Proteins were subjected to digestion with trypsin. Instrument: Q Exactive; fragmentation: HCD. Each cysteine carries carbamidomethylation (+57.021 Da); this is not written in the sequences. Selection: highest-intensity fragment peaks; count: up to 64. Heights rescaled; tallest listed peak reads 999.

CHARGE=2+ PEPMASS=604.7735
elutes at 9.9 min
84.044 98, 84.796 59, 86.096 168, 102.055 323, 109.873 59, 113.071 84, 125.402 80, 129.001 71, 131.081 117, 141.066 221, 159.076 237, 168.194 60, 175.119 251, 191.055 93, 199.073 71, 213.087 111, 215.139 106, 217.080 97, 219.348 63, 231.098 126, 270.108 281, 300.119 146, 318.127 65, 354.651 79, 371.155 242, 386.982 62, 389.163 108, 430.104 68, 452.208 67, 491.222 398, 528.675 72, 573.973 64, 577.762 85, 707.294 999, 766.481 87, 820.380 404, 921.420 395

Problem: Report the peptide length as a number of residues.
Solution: It has 11 residues.

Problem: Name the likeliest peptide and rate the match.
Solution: ASETLTDNSDR
Posterior probability: 0.99

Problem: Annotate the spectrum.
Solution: immonium E-H2O at 84.04 | immonium L/I at 86.10 | immonium E at 102.06 | a2 at 131.08 | b2-H2O at 141.07 | b2 at 159.08 | y1 at 175.12 | internal SE-H2O at 199.07 | internal ET-H2O at 213.09 | internal TL at 215.14 | internal SE at 217.08 | internal ET at 231.10 | b3-H2O at 270.11 | internal SET-H2O at 300.12 | internal SET at 318.13 | b4-H2O at 371.16 | b4 at 389.16 | y8-H2O(2+) at 452.21 | y4 at 491.22 | y6 at 707.29 | y7 at 820.38 | y8 at 921.42

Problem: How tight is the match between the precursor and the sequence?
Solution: A theoretical m/z of 604.7731 puts the error at +0.6 ppm.

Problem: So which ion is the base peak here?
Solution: At m/z 707.294 the ion is y6, which denotes the last 6 residues (TDNSDR), charge 1+.

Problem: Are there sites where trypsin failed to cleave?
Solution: No, none.

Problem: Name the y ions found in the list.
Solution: y1, y4, y6, y7 and y8.